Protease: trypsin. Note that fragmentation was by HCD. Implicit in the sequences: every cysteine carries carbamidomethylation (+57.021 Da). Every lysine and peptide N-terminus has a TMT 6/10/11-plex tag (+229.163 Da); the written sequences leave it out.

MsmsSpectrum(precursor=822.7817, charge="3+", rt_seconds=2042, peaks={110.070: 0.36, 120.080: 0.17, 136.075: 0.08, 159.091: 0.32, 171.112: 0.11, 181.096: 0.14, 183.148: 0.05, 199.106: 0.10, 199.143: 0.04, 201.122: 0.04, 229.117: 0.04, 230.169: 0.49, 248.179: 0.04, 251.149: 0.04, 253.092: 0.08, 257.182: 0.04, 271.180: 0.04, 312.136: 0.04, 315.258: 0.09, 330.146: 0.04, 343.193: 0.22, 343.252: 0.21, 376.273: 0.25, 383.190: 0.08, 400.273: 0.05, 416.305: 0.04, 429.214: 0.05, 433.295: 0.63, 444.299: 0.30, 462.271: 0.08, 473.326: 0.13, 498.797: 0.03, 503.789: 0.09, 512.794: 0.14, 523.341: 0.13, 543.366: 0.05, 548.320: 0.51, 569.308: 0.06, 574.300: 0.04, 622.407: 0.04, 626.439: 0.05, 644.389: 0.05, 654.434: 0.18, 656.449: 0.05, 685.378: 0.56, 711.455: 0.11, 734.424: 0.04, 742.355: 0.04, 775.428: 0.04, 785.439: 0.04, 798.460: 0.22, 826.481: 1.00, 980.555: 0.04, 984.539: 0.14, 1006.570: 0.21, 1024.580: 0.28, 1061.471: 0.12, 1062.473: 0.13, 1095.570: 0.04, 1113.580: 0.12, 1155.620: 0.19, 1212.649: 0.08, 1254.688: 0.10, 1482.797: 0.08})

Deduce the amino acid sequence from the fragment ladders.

Precursor m/z 822.7817, charge 3+, neutral mass 2465.323 Da.

Reading from the C-terminal end, the y series starts at water plus a proton (19.018):
y1 376.273: +357.255 = K(+229.16)
y2 433.295: +57.022 = G
y3 548.320: +115.025 = D
y4 685.378: +137.058 = H
y5 798.460: +113.082 = L/I
y6 984.539: +186.079 = W
y7 1113.580: +129.041 = E
y8 1212.649: +99.069 = V
Last y ion to whole peptide (MH+): 1253.68 = a gap of unknown composition

b ions read from the N-terminal end; the starting point is a proton (1.007):
b1 343.252: +342.245 = L/I with the terminal +229.16
b2 444.299: +101.047 = T
b4 654.434: +210.135 = possibly L/I + P (order not shown)
b5 711.455: +57.021 = G
b6 826.481: +115.026 = D
b8 1024.580: +198.099 = possibly P + T (order not shown)
b9 1155.620: +131.040 = M
b10 1254.688: +99.068 = V
b12 1482.797: +228.109 = possibly D + L/I, or E + V, or M + P (order not shown)

Together the steps give LT[gap 210.135]GD[gap 198.099]MVVEWLHDGK, with each open stretch written as its mass. Any L could be I.

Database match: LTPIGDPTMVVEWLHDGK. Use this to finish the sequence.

PI accounts for the 210.135 gap (calc. 210.137).
PT accounts for the 198.099 gap (calc. 198.100).
Whole peptide: calculated 2465.339 Da, measured 2465.323.

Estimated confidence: 0.99
Explained peaks:
110.070  immonium H
159.091  immonium W
171.112  internal IG
181.096  internal TP-18
199.106  internal TP
199.143  internal VV
201.122  internal VE-28
229.117  internal VE
230.169  cleaved tag
251.149  internal LH
253.092  internal HD
312.136  internal PTM-18
315.258  a(1)
330.146  internal PTM
343.193  y(4)(2+)
343.252  b(1)
376.273  y(1)
383.190  internal PIGD
416.305  a(2)
429.214  internal PTMV
433.295  y(2)
444.299  b(2)
523.341  b(3)-18
548.320  y(3)
626.439  a(4)
654.434  b(4)
685.378  y(4)
711.455  b(5)
798.460  y(5)
826.481  b(6)
984.539  y(6)
1006.570  b(8)-18
1024.580  b(8)
1095.570  y(7)-18
1113.580  y(7)
1155.620  b(9)
1212.649  y(8)
1254.688  b(10)
1482.797  b(12)